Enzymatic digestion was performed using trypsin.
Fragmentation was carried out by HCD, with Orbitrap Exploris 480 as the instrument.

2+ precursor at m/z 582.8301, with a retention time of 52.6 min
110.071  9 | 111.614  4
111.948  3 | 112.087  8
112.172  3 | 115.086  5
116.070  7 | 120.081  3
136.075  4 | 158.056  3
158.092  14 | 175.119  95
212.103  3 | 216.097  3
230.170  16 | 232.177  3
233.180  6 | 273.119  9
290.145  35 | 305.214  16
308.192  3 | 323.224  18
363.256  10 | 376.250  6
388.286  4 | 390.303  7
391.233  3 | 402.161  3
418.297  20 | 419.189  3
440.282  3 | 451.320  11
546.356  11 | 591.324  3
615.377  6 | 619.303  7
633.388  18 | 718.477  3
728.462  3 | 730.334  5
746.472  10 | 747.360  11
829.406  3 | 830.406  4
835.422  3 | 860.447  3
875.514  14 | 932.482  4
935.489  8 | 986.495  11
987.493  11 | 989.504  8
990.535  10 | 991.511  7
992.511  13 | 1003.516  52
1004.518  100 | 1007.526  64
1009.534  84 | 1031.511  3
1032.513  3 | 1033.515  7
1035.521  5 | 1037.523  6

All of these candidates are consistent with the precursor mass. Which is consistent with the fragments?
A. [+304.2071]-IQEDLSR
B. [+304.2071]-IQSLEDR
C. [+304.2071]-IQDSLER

Option: B; peptide: [+304.2071]-IQSLEDR.

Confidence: 99%
Peak identities: 175.119 (y1+) | 290.145 (y2+) | 419.189 (y3+) | 619.303 (y5+) | 747.360 (y6+) | 418.297 (b1+) | 546.356 (b2+) | 633.388 (b3+) | 746.472 (b4+) | 875.514 (b5+) | 990.535 (b6+) | 158.092 (y1-NH3+) | 273.119 (y2-NH3+) | 402.161 (y3-NH3+) | 730.334 (y6-NH3+) | 615.377 (b3-H2O+) | 728.462 (b4-H2O+) | 390.303 (a1+) | 718.477 (a4+) | 112.087 (imm(R-NH3)) | 305.214 (whole tag)